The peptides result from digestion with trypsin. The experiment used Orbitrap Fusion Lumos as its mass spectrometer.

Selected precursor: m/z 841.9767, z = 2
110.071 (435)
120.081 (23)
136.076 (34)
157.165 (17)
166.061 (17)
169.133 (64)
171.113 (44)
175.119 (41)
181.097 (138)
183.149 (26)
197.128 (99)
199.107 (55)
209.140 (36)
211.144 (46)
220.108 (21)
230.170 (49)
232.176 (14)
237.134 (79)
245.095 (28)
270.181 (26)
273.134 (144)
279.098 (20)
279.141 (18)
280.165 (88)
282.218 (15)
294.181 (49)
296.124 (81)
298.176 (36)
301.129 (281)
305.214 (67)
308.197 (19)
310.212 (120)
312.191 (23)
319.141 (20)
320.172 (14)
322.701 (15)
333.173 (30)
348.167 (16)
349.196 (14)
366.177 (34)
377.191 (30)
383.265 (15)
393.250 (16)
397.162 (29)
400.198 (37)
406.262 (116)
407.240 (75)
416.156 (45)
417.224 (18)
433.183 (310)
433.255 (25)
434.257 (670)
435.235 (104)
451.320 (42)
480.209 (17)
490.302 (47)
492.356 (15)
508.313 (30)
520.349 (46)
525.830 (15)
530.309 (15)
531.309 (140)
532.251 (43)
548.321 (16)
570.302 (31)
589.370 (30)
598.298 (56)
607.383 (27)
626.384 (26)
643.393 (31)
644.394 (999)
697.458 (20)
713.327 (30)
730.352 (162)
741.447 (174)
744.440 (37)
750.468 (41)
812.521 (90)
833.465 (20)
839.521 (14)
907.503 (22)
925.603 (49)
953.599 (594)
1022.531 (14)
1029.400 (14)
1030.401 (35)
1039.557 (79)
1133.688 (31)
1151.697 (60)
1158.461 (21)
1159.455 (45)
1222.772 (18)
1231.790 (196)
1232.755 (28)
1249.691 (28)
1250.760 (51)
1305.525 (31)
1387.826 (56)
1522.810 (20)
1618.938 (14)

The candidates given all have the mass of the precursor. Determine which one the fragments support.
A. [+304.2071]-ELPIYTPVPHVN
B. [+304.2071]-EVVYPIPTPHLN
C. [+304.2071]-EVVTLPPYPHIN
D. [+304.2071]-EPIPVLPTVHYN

Option D. How many b and y ions match? 4 for A, 2 for B, 2 for C and 14 for D.

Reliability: 0.99
Ion assignments:
imm H	110.07
imm Y	136.08
int(PV-CO)	169.13
int(PT-CO)	171.11
int(PT-H2O)	181.10
int(PI-CO)	183.15
int(PV)	197.13
int(PT)	199.11
int(VH-CO)	209.14
int(PI)	211.14
int(VH)	237.13
int(HY-CO)	273.13
y2-NH3+	279.10
int(PTV-H2O)	280.17
int(LPT-H2O)	294.18
y2+	296.12
int(PTV)	298.18
int(HY)	301.13
tag ion	305.21
int(PIP)	308.20
int(IPV)	310.21
int(LPT)	312.19
int(VHY)	400.20
a1+	406.26
y3-NH3+	416.16
y3+	433.18
b1+	434.26
int(PTVH)	435.24
int(PVLPT)	508.31
int(PIPVL)	520.35
b2+	531.31
y4+	532.25
int(PTVHY)	598.30
int(PVLPTV)	607.38
b3-H2O+	626.38
b3+	644.39
y6-NH3+	713.33
y6+	730.35
b4+	741.45
p-NH3++	833.47
a6+	925.60
b6+	953.60
y9-NH3+	1022.53
y9+	1039.56
b8-H2O+	1133.69
b8+	1151.70
a9+	1222.77
b9-H2O+	1232.76
y11+	1249.69
b9+	1250.76
b10+	1387.83